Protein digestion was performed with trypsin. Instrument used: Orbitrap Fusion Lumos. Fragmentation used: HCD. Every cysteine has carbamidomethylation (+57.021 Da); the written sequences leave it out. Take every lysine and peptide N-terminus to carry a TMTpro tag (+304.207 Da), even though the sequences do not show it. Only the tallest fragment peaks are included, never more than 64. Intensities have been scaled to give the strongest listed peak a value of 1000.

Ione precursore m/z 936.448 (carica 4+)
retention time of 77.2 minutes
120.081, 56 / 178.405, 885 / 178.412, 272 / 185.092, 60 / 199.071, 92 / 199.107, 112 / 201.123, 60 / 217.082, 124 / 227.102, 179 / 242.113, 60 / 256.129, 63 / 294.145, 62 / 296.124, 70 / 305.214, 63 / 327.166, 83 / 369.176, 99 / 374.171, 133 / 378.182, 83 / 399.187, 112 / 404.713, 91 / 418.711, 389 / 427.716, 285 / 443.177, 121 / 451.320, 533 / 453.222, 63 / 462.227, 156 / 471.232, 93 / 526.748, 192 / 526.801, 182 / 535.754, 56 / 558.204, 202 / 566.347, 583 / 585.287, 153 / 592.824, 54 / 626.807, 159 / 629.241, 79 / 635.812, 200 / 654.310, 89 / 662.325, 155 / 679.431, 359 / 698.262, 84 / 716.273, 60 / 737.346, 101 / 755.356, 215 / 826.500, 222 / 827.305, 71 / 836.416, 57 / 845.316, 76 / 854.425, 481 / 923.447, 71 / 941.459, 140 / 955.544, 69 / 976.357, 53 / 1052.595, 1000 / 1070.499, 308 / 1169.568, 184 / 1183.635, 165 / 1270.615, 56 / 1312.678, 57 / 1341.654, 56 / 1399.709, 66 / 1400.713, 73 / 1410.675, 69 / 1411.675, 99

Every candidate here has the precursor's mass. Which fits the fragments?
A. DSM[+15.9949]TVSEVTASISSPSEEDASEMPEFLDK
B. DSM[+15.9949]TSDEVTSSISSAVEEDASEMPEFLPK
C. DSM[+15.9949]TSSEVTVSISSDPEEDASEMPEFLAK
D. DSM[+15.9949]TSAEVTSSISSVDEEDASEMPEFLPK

Candidate A. b and y ions with a match: 18 for A, 3 for B, 3 for C and 3 for D.

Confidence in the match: 99%
Fragment annotation: F immonium at 120.081; internal SP at 185.092; internal SE-H2O at 199.071; internal PE-CO at 199.107; internal TV at 201.123; internal SE at 217.082; internal PE at 227.102; intact tag at 305.214; internal PEF at 374.171; internal PSEE at 443.177; y1 at 451.320; y6^2+ at 526.801; internal PSEED at 558.204; y2 at 566.347; internal PSEEDA at 629.241; b3 at 654.310; y3 at 679.431; b4-H2O at 737.346; b4 at 755.356; y4 at 826.500; b5-H2O at 836.416; b5 at 854.425; b6-H2O at 923.447; b6 at 941.459; y5 at 955.544; y6 at 1052.595; b7 at 1070.499; b8 at 1169.568; y7 at 1183.635; b9 at 1270.615; y8 at 1312.678; b10 at 1341.654; y9 at 1399.709; y9 iso1 at 1400.713; b11-H2O at 1410.675; b11-H2O iso1 at 1411.675